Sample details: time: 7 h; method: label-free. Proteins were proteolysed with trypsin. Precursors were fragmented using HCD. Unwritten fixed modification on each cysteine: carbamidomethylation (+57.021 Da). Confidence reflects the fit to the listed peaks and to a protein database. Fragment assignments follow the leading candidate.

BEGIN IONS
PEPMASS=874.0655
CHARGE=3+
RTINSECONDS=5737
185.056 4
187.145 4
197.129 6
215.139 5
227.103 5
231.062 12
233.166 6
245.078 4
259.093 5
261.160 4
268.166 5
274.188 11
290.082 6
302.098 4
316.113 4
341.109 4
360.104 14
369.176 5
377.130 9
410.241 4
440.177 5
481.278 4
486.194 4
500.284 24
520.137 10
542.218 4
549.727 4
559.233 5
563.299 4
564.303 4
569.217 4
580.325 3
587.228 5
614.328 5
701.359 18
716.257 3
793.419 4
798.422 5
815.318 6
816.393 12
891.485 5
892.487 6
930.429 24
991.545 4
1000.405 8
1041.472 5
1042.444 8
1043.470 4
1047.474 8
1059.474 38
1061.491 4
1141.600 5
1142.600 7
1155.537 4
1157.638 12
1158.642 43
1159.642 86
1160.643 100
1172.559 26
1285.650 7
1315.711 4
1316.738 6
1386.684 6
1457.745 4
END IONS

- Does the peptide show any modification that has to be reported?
  No, there is none to report.

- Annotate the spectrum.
  1059.474 -> y9; 1172.559 -> y10; 500.284 -> y4; 930.429 -> y8; 701.359 -> y6; 360.104 -> b3; 816.393 -> y7; 231.062 -> b2; 274.188 -> y2; 520.137 -> b4; 1000.405 -> b9; 1042.444 -> y9-NH3; 1285.650 -> y11; 1386.684 -> y12; 815.318 -> b7; 1041.472 -> y9-H2O; 614.328 -> y5; 481.278 -> internal PVVNA; 1155.537 -> y10-NH3; 410.241 -> internal PVVN; 716.257 -> b6

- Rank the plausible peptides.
  1) DDECPVVNAYATLIENDSNPEVR, probability 0.99

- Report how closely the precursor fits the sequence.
  -0.5 ppm, based on a calculated m/z of 874.0659.

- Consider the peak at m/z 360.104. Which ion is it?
  The ion b3 gives the peak at m/z 360.104; it corresponds to the first 3 residues (DDE), charge 1+.